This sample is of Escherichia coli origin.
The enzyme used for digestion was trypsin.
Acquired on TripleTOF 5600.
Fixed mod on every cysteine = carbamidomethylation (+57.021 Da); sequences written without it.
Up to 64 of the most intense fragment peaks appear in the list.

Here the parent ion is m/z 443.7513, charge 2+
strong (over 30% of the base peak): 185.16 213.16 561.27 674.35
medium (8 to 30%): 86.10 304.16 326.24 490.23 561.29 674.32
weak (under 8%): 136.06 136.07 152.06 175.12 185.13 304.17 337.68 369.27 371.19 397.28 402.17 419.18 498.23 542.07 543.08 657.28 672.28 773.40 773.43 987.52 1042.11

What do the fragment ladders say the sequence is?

The precursor m/z of 443.7513 at charge 2+ translates to a neutral mass of 885.488 Da.

Start at 19.018 (water plus a proton) and follow the y series from the C-terminus:
y1 175.12: +156.10 = R
y2 304.16: +129.04 = E
y3 419.18: +115.02 = D
y4 490.23: +71.05 = A
y5 561.27: +71.04 = A
y6 674.35: +113.08 = L/I
Gap from the last y ion to MH+: 212.15 = tentatively L/I + V, order unknown

b ladder (N-terminus first), start = proton (1.007):
b2 213.16: +212.15 = tentatively L/I + V, order unknown
b3 326.24: +113.08 = L/I
b4 397.28: +71.04 = A

These steps get as far as <gap 212.15>LAADER, leaving the gaps open. Read L as L or I.

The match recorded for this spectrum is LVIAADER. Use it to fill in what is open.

LV weighs 212.152, for the gap of 212.15.
Whole peptide: calculated 885.492 Da, measured 885.488.

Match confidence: 99%
Peak identities: imm L/I = 86.10 | y1 = 175.12 | internal IA = 185.13 | a2 = 185.16 | b2 = 213.16 | y2 = 304.16 | b3 = 326.24 | y6²⁺ = 337.68 | internal IAAD = 371.19 | b4 = 397.28 | y3 = 419.18 | y4 = 490.23 | y5 = 561.27 | y6 = 674.35